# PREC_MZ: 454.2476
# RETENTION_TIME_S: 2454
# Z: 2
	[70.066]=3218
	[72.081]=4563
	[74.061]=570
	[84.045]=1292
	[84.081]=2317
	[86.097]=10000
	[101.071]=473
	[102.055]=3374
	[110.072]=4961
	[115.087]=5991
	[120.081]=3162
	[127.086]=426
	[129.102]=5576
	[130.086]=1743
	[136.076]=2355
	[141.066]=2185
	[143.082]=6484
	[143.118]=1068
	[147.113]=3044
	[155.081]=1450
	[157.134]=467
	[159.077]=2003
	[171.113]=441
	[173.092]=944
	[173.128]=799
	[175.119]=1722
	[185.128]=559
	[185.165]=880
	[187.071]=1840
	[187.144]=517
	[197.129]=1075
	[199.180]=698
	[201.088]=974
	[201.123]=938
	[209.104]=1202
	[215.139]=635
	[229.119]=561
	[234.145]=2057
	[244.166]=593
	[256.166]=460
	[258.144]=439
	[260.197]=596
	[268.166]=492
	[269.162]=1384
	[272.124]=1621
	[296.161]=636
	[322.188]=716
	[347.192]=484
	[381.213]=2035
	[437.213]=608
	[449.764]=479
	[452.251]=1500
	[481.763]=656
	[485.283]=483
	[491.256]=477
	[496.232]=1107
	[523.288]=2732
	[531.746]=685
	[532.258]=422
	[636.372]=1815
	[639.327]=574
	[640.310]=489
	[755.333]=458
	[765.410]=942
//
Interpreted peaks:
ion	m/z
imm. E-H2O	84.045
imm. K-NH3	84.081
imm. L/I	86.097
imm. E	102.055
a2	115.087
imm. F	120.081
y1-H2O	129.102
y1-NH3	130.086
b2	143.082
y1	147.113
internal-LA-CO	157.134
internal-AE-CO	173.092
internal-LA	185.128
internal-AE	201.088
y2	234.145
internal-LAA	256.166
b3	272.124
y3	381.213
y4	452.251
y5	523.288
y6	636.372
y7	765.410
Best match: AAELAAFSK (confidence 99%)
Mods: none; Chemical formula: C41H66N10O13; Calculated monoisotopic mass: 906.4811 Da; Mass error: -0.5 ppm; Explained intensity: 56%; Protein's organism: Ectocarpus siliculosus; Order not shown by the fragments: none

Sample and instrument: The sample material stems from Ectocarpus siliculosus. Proteolysis: trypsin. Spectra were acquired by HCD fragmentation; the instrument was Q Exactive HF-X.